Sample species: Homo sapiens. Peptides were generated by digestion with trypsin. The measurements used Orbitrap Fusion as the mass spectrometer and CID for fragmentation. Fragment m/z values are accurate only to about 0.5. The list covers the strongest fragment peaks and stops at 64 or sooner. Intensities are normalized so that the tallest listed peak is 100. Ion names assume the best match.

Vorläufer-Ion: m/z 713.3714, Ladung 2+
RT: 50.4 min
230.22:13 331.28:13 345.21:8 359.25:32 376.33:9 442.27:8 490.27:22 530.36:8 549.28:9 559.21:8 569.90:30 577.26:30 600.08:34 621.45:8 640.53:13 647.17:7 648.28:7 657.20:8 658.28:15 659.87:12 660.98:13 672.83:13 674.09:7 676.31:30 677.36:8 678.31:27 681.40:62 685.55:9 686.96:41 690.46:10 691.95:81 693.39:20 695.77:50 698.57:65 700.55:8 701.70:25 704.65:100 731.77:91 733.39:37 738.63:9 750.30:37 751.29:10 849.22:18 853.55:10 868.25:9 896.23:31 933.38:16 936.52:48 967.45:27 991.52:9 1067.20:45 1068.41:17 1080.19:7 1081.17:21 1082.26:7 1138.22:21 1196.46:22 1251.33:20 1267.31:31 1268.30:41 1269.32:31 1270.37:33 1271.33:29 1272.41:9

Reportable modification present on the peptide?
Yes, list a TMT 6/10/11-plex tag on the N-terminus.

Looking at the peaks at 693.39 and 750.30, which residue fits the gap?
With a residue mass of 57.02, glycine (G) matches the gap of 56.91.

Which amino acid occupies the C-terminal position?
R, that is, arginine.

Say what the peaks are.
y3 +GIR: 345.21
y5 +AN: 530.36
y6 +Y: 693.39
y7 +G: 750.30
y8 +V: 849.22
y9 +S: 936.52
y10 +M: 1067.20
b1 +[TMT6plex]-E: 359.25
b2 +M: 490.27
b3 +S: 577.26
b4 +V: 676.31
b5 +G: 733.39
b6 +Y: 896.23
b7 +A: 967.45
y4-NH3: 442.27
b3-H2O: 559.21
b4-H2O: 658.28
a1: 331.28
a3: 549.28
a4: 648.28
p-H2O++: 704.65
b4 isotope: 677.36
y7 isotope: 751.29

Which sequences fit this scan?
1) [TMT6plex]-EMSVGYANGIR, firm, 99%

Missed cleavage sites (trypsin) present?
None.

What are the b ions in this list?
b1, b2, b3, b4, b5, b6 and b7.